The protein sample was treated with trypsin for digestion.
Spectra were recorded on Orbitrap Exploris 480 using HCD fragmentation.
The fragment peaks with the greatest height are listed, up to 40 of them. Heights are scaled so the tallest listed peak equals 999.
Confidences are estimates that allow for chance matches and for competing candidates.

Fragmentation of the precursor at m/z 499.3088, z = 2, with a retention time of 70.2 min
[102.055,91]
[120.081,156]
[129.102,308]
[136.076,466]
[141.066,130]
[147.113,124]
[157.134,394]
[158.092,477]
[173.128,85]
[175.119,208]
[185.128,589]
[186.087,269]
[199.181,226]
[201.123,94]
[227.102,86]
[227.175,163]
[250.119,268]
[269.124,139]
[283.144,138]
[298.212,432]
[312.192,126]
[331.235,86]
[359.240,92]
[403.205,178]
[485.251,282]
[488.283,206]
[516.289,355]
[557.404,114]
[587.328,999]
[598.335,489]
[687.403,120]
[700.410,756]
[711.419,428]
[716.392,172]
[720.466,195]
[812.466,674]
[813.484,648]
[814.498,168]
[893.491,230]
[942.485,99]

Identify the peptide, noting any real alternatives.
ALLLAINGGR - 90%

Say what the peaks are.
587.328  y(6)
700.410  y(7)
185.128  b(2)
158.092  y(1)-17
298.212  b(3)
157.134  a(2)
516.289  y(5)
199.181  LL-28 internal
175.119  y(1)
403.205  y(4)
227.175  LL internal
Probably co-isolated: NATLLYFR/2 at m/z 499.27, with b(2) 186.087, y(3) 485.251, y(4) 598.335, y(5) 711.419, y(6) 812.466